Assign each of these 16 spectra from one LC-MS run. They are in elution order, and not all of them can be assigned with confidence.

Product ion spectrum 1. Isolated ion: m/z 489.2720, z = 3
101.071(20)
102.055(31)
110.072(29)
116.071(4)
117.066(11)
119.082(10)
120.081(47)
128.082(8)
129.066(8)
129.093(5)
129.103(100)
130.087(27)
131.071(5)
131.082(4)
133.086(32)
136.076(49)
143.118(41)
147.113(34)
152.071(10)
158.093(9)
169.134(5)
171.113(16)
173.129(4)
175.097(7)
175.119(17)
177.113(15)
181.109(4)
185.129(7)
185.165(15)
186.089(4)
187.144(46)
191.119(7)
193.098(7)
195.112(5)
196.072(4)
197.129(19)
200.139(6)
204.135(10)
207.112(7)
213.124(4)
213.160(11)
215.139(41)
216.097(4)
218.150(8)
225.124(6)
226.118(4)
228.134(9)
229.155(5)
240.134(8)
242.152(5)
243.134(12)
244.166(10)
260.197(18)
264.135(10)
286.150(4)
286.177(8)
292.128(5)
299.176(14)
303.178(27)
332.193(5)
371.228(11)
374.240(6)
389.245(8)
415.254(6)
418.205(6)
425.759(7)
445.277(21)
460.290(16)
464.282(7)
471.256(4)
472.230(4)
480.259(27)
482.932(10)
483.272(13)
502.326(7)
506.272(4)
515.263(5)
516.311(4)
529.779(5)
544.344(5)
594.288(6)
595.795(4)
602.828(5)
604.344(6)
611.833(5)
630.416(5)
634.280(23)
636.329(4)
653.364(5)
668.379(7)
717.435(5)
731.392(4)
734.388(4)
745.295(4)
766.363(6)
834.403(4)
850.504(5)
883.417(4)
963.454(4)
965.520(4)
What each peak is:
129.103 y1-H2O
136.076 imm Y
215.139 a2
147.113 y1
102.055 a1
130.087 y1-NH3
260.197 y2
483.272 y8 2+
243.134 b2
371.228 y3-H2O
482.932 p-H2O 3+
389.245 y3
425.759 y7 2+
502.326 y4
668.379 y11 2+
225.124 b2-H2O
850.504 y7
529.779 b9-H2O 2+
611.833 y10 2+
602.828 y10-H2O 2+
630.416 y5
965.520 y8
Best match: ELEKDGYKLEIK via the M+1 peak, high

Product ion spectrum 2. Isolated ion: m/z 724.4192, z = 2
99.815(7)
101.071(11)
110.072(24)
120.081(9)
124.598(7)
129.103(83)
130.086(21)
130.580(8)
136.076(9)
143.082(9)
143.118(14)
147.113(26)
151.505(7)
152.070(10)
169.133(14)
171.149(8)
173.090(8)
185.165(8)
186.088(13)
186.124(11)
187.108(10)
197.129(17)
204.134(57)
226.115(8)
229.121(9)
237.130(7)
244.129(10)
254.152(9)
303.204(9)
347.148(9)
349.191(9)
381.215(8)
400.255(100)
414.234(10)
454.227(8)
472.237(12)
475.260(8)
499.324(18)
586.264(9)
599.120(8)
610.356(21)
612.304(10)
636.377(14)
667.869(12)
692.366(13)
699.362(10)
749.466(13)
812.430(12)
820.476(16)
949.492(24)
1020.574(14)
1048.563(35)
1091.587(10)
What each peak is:
400.255 y4
129.103 y1-H2O
204.134 y2
1048.563 b9
147.113 y1
110.072 imm H
949.492 b8
610.356 y11 2+
130.086 y1-NH3
499.324 y5
197.129 internal VP
169.133 internal VP-CO
636.377 y6
749.466 y7
472.237 b4
667.869 y12 2+
186.124 y2-H2O
187.108 y2-NH3
244.129 internal DK
699.362 b6
254.152 internal PVG
229.121 b2
303.204 y3
454.227 b4-H2O
475.260 b8 2+
Best match: LDKN[Deamidated]NIIHVPVGK, fairly high

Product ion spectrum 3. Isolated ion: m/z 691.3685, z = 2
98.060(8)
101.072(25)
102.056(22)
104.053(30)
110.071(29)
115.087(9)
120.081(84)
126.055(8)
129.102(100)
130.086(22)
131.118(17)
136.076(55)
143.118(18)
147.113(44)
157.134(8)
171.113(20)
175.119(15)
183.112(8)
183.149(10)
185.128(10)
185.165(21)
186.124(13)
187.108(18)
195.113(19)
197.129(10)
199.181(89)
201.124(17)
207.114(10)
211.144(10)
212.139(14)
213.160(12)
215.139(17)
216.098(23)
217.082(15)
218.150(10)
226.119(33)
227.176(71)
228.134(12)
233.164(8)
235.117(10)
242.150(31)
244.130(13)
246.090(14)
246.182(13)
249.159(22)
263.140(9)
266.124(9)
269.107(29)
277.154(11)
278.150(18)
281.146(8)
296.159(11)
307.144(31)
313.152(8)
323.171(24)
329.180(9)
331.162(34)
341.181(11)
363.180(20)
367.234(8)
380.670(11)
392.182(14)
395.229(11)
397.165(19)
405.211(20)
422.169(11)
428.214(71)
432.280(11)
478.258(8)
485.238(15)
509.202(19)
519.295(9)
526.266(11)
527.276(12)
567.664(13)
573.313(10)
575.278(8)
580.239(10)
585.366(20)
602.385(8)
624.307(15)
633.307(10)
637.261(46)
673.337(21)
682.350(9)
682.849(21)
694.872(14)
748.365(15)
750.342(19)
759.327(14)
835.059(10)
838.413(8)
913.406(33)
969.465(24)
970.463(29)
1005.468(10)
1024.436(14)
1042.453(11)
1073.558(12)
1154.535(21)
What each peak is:
129.102 y1-H2O
199.181 a2
227.176 b2
136.076 imm Y
637.261 y6
147.113 y1
913.406 y8
307.144 y2
242.150 internal LGA
101.072 imm Q
216.098 internal GAS
130.086 y1-NH3
682.849 p-NH3 2+ isotope
405.211 internal IQY
509.202 y4
750.342 y7
1024.436 y9-NH3
422.169 y3
580.239 y5
682.350 p-NH3 2+
329.180 internal LGAS
Best match: LIIQYLGASDC[Carbamidomethyl]K via the M+1 peak, high

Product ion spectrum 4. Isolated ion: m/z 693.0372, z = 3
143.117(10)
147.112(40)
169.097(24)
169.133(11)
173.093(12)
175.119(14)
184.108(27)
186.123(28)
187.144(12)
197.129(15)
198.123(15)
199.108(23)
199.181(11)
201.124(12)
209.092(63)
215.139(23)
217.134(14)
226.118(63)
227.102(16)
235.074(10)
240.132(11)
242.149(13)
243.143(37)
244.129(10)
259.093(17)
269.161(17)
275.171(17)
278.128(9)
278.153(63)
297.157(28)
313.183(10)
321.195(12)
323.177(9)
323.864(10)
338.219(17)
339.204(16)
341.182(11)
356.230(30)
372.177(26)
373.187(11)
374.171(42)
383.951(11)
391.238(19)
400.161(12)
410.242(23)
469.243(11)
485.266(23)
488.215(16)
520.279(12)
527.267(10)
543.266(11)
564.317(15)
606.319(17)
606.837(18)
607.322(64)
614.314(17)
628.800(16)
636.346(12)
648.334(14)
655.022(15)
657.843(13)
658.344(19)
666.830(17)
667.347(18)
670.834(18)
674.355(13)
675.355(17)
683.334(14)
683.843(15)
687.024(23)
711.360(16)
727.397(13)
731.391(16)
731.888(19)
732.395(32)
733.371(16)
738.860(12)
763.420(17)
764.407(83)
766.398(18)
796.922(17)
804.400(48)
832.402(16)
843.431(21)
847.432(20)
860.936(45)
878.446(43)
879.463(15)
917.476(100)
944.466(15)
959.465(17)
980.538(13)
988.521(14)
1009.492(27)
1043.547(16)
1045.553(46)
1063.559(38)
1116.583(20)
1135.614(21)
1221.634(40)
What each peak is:
917.476 y16 2+
764.407 y6
226.118 b2-NH3
278.153 y2
1045.553 y9-H2O
860.936 y15 2+
878.446 y7
374.171 internal PFE
1221.634 y11
147.112 y1
1063.559 y9
243.143 b2
732.395 y13 2+ isotope
356.230 b3
186.123 internal GK
372.177 internal LEE
485.266 b4
687.024 p-NH3 3+
843.431 b15 2+
1116.583 y10-H2O
731.888 y13 2+
391.238 y3
667.347 y5
675.355 y12 2+
614.314 b5
259.093 internal EE
666.830 y12-NH3 2+
338.219 b3-H2O
339.204 b3-NH3
488.215 internal NPFE
648.334 b12-NH3 2+
988.521 y8-H2O
727.397 b6
242.149 internal LQ
520.279 y4
527.267 b10-NH3 2+
Best match: NKLEELQSAGKNPFEIMK via the M+1 peak, high

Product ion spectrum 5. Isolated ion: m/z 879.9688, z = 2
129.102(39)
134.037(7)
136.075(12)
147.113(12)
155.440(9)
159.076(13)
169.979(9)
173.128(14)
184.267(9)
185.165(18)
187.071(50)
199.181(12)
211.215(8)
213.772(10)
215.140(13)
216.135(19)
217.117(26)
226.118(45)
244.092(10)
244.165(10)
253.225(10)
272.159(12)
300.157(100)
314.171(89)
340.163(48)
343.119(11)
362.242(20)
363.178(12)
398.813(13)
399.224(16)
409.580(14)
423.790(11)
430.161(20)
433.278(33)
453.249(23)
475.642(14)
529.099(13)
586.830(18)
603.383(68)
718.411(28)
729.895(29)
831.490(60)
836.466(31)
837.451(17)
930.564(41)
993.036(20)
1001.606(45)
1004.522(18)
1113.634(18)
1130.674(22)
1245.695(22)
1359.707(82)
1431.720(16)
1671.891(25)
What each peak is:
300.157 b3
1359.707 y13
603.383 y6
831.490 y8
187.071 b2
1001.606 y10
930.564 y9
129.102 y1-H2O
433.278 y4
729.895 y14 2+
718.411 y7
430.161 internal DDQA
362.242 y3
216.135 internal SK
399.224 b4
159.076 a2
272.159 a3
147.113 y1
244.092 internal DQ
Best match: GELVDDQAVLDGLASKK via the M+1 peak, high

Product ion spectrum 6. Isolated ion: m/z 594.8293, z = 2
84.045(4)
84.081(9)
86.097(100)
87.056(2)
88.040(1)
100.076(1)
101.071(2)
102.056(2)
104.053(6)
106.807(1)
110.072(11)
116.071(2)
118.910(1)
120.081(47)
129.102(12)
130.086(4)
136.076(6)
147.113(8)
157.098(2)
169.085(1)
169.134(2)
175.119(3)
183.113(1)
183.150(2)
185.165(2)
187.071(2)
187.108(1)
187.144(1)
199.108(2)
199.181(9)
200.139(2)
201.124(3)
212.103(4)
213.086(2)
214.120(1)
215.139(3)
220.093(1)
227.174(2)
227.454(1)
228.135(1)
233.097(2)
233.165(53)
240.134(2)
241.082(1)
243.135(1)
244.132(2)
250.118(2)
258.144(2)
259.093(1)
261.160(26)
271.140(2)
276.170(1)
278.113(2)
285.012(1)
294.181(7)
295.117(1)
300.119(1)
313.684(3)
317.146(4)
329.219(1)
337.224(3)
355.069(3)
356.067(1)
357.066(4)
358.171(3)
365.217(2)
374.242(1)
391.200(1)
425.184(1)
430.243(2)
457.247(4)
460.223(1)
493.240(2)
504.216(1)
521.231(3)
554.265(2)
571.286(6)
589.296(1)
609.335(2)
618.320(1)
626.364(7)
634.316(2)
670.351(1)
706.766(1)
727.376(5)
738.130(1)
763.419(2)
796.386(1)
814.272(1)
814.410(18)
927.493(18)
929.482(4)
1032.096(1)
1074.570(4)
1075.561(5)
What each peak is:
86.097 imm L/I
233.165 a2
120.081 imm F
261.160 b2
927.493 y8
814.410 y7
129.102 y1-H2O
84.081 imm K-NH3
147.113 y1
294.181 y2
136.076 imm Y
571.286 y4
727.376 y6
1074.570 y9
457.247 y3
130.086 y1-NH3
358.171 internal SGVN
201.124 internal LS
278.113 internal NY
258.144 internal LSG
87.056 imm N
554.265 y4-NH3
157.098 internal GV
271.140 internal GVN
240.134 internal LSG-H2O
250.118 internal NY-CO
670.351 y5
425.184 internal NYF
214.120 internal VN
276.170 y2-H2O
374.242 b3
183.113 internal LS-H2O
Best match: IFLSGVNYFK via the M+1 peak, high

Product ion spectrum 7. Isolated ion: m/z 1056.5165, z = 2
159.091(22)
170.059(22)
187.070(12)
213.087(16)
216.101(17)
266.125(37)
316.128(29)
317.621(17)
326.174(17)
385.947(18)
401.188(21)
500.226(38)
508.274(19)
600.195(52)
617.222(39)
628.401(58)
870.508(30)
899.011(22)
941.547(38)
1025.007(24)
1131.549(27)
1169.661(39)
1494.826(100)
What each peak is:
1494.826 y15
628.401 y6
1169.661 y12
617.222 b5
941.547 y10
870.508 y9
316.128 b2
159.091 imm W
326.174 internal PDI
213.087 internal DP
Best match: WEDADPDIIDAGGQPASIIK via the M+1 peak, fairly high

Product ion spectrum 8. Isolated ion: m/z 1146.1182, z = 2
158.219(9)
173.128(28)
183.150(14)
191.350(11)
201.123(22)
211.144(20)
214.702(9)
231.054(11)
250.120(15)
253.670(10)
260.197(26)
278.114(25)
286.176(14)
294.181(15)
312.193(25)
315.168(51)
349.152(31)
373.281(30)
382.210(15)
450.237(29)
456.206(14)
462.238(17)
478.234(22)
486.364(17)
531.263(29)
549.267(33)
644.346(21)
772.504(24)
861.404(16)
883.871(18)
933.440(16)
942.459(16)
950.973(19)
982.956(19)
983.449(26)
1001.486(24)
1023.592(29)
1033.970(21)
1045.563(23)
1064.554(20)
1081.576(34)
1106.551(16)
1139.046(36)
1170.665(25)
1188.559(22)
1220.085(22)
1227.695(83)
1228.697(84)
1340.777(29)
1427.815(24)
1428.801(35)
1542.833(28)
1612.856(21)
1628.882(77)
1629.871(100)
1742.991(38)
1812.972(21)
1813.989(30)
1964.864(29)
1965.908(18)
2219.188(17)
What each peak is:
1629.871 y16 isotope
1228.697 y12 isotope
1227.695 y12
1628.882 y16
315.168 b3
549.267 b5
349.152 internal NYA
373.281 y3
1813.989 y18 isotope
1023.592 y10
450.237 a4
1340.777 y13
531.263 b5-H2O
173.128 a2
260.197 y2
278.114 internal NY
1170.665 y11
1427.815 y14
772.504 y7
1045.563 y20 2+
201.123 b2
478.234 b4
644.346 b6-H2O
1812.972 y18
950.973 b19-NH3 2+
462.238 internal NYAL
486.364 y4
933.440 b9-NH3
250.120 internal NY-CO
286.176 internal ATL
Best match: TVNYALSNSLGFGGHNATLLIK via the M+1 peak, fairly high / TVNYALSN[Deamidated]SLGFGGHNATLLIK, very low
The 1 Da shift has two readings: isotope or deamidation.

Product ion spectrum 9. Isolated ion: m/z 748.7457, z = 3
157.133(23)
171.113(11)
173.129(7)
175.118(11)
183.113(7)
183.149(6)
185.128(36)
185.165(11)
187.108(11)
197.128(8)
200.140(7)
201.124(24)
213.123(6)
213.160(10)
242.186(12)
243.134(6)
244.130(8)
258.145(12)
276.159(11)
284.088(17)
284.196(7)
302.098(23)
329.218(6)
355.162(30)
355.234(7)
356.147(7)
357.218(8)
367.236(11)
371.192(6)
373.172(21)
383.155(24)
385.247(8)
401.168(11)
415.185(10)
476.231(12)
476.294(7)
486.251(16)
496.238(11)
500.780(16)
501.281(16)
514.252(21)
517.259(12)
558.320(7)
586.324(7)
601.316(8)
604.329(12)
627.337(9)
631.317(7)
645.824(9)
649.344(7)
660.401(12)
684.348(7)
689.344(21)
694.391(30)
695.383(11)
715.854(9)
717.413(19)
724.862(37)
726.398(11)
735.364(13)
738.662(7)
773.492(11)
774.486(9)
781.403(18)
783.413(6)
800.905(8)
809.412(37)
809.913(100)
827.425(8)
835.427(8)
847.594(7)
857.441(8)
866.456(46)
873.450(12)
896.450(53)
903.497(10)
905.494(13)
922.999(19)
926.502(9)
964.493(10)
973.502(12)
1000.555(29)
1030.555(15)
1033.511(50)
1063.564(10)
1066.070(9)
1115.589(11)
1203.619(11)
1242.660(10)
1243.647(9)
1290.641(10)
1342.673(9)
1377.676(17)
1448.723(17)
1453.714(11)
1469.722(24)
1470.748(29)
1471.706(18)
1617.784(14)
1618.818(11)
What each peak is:
185.128 b2
1000.555 y8
1469.722 y12
157.133 a2
717.413 y6
501.281 y8 2+ isotope
500.780 y8 2+
735.364 y12 2+
258.145 y2-H2O
604.329 y5
476.231 y4
276.159 y2
773.492 b7
367.236 b4-H2O
1242.660 b11
964.493 y16-NH3 2+
903.497 y7
1243.647 y10
385.247 b4
586.324 y5-H2O
Best match: IALSLKFPEENPWLKAEEK via the M+2 peak, high

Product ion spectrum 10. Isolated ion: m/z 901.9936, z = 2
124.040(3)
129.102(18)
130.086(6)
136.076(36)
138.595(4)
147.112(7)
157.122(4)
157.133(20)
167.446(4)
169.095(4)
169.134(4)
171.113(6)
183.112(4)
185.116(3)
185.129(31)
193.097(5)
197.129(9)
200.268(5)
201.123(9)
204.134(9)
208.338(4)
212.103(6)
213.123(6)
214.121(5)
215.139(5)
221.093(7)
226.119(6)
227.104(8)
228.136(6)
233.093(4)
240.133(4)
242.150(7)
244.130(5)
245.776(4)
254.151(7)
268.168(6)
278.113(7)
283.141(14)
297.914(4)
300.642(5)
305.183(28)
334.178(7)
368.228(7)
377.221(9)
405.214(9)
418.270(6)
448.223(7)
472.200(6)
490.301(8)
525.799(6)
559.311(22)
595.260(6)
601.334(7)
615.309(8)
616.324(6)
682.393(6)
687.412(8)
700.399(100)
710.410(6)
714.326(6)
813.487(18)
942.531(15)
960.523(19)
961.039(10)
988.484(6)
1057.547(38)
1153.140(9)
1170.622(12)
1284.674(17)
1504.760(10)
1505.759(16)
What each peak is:
700.399 y7
1057.547 y10
136.076 imm Y
185.129 b2
305.183 y3
157.133 a2
813.487 y8
129.102 y1-H2O
1284.674 y12
1505.759 y14 isotope
942.531 y9
283.141 internal PNA
1170.622 y11
1504.760 y14
204.134 y2
197.129 internal IT-H2O
405.214 internal AIGY
615.309 b6-NH3
278.113 internal YN
221.093 internal GY
242.150 internal AIG
147.112 y1
334.178 internal IGY
682.393 y7-H2O
130.086 y1-NH3
171.113 internal IG
472.200 internal NLDE
418.270 y4
228.136 internal NL
212.103 internal PN
215.139 internal IT
193.097 internal GY-CO
Best match: IAIGYNLDEIPNAITGK via the M+1 peak, high

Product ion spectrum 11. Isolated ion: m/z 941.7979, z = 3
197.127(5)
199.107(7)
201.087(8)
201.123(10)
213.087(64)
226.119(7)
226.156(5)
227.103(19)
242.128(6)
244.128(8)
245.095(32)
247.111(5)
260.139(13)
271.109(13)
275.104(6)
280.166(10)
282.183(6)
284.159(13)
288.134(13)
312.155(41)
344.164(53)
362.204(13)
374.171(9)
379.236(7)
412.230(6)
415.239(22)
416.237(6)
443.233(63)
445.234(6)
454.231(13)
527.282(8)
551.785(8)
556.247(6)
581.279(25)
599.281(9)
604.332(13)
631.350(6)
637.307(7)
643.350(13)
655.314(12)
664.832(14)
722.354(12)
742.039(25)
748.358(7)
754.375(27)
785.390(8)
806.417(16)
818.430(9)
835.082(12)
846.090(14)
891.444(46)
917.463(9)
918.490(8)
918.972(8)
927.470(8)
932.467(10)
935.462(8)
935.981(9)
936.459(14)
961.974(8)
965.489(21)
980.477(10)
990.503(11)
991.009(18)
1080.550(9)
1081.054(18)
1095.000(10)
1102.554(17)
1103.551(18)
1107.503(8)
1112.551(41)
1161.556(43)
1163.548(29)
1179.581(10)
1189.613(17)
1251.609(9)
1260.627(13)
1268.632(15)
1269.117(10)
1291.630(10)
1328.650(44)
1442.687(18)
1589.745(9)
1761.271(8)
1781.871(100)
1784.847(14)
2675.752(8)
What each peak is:
1781.871 y15
443.233 internal VPM[Oxidation]V
344.164 internal VPM[Oxidation]
891.444 y15 2+
1328.650 y11
312.155 internal PDV
1112.551 y19 2+
581.279 b5-H2O
965.489 y8
1103.551 y19-H2O 2+
1081.054 y19-CH4SO 2+ isotope
1442.687 y12
991.009 y17 2+ isotope
1102.554 y9
664.832 y11 2+
362.204 y3
260.139 a2
604.332 y5
288.134 b2
454.231 internal PEIN
655.314 internal PDVPM[Oxidation]V
990.503 y17 2+
932.467 y16-NH3 2+
599.281 b5
1080.550 y19-CH4SO 2+
818.430 y7
935.462 p-H2O 3+
551.785 y9 2+
556.247 internal PDVPM[Oxidation]
Best match: WTPDVPM[Oxidation]VVPEINPEHFDVIESQK via the M+1 peak, medium / WTPDVP[Oxidation]MVVPEINPEHFDVIESQK via the M+1 peak, very low
Positional isomers that this scan does not fully resolve.

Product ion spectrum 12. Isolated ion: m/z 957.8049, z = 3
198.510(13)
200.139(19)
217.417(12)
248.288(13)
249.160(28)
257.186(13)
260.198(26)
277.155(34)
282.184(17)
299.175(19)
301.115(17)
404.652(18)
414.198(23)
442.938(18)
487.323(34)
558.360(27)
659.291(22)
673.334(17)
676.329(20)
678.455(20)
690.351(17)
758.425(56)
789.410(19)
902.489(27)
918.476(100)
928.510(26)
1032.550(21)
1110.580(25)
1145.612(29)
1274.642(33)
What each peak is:
918.476 y8
487.323 y4
277.155 b2
1274.642 y11
1145.612 y10
249.160 a2
558.360 y5
902.489 b8
260.198 y2
414.198 internal DQGI
676.329 b6
789.410 b7
301.115 internal DQG
Best match: LYVDQGIIAGC[Carbamidomethyl]AGGGYENIC[Carbamidomethyl]EAANILK via the M+2 peak, fairly high

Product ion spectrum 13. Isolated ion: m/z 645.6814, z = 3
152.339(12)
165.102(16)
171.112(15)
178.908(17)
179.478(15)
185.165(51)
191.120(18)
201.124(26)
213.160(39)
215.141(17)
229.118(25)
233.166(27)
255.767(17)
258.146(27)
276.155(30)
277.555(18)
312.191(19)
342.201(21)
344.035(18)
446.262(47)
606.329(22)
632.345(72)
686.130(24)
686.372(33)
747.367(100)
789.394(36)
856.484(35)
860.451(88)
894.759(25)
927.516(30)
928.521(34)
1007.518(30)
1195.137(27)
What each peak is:
747.367 y6
860.451 y7
632.345 y5
446.262 y4
856.484 b8
928.521 b9 isotope
686.372 b6
1007.518 y8
927.516 b9
276.155 y2
258.146 y2-H2O
201.124 internal DI-CO
229.118 internal DI
215.141 internal IT
171.112 internal IG
Best match: VKEITDIGAFLDWGLEK via the M+1 peak, high

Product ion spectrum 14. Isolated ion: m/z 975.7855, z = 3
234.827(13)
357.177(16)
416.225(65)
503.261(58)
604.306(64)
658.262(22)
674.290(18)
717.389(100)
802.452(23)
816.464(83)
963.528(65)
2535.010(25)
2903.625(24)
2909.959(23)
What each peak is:
717.389 y7
816.464 y8
963.528 y9
416.225 y4
604.306 y6
503.261 y5
674.290 b6
357.177 internal ENL
Best match: GEMENLC[Carbamidomethyl]TYAENYGTNLFVLTSPSGR via the M+2 peak, fairly high

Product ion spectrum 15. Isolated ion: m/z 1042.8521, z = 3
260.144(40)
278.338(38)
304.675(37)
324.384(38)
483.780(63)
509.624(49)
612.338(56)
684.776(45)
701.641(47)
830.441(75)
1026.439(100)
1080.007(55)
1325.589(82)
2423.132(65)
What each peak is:
1026.439 y9
1325.589 y12
830.441 b8
612.338 b6
Best match: LAEQGIAFTNEETGIIIDALSETM[Oxidation]TGQEK via the M+1 peak, low

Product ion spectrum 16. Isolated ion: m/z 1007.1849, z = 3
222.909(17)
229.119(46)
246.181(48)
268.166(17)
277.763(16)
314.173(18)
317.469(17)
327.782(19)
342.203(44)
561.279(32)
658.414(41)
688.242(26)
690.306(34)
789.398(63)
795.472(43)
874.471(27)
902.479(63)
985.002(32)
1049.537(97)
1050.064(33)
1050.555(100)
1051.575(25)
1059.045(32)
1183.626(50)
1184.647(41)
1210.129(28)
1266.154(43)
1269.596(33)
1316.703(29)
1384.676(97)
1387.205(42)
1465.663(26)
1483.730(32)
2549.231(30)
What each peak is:
1384.676 y12
1049.537 b8
902.479 b7
789.398 b6
1183.626 y21 2+
246.181 y2
229.119 b2
342.203 b3
795.472 y7
658.414 y6
985.002 y18 2+
1483.730 y13
1316.703 b11
268.166 internal PLG
Best match: DLIFYHIFPLGAFVDDETEHGILEVK via the M+2 peak, fairly high

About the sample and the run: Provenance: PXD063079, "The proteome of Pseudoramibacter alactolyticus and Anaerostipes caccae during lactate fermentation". Species in the dataset: Anaerostipes caccae and Pseudoramibacter alactolyticus. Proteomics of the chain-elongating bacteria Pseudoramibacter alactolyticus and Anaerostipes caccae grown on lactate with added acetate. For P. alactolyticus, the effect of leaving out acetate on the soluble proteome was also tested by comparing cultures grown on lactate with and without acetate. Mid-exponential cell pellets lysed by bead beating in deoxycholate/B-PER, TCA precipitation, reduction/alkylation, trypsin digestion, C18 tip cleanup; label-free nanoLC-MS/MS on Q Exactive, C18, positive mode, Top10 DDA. Recorded for this sample: material: cells; time: mid-exponential phase. The peptides result from digestion with trypsin. Fragmentation by HCD; spectra measured on Q Exactive.